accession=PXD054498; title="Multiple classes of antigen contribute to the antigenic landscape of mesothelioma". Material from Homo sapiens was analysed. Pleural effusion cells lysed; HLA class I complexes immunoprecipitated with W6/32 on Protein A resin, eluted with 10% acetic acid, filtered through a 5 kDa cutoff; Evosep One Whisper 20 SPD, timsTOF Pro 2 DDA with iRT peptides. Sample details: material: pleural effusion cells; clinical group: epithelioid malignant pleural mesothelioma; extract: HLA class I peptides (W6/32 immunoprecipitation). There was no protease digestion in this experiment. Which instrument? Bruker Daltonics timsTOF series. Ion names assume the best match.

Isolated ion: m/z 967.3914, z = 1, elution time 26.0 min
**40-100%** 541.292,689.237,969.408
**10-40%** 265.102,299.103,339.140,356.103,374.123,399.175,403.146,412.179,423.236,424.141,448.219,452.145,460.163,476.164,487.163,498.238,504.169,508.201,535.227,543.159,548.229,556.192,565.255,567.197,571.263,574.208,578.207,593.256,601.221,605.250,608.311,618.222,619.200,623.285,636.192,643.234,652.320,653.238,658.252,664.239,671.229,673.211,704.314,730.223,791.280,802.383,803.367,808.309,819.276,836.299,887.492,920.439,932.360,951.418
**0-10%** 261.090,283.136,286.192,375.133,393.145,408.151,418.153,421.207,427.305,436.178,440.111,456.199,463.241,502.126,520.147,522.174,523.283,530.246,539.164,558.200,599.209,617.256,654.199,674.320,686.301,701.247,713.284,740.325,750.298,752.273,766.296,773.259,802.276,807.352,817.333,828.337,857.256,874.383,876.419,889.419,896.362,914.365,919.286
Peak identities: 403.146 = b4 | 460.163 = b5 | 548.229 = y5-NH3 | 556.192 = b6-H2O | 565.255 = y5 | 574.208 = b6 | 671.229 = b7-H2O | 689.237 = b7 | 750.298 = y7-NH3 | 808.309 = a8 | 819.276 = b8-NH3 | 836.299 = b8 | 896.362 = y8
Ranking: {"AEDSGNDFL": 0.75, "DGTENGDFL": 0.25}
Neutral mass: 966.384 Da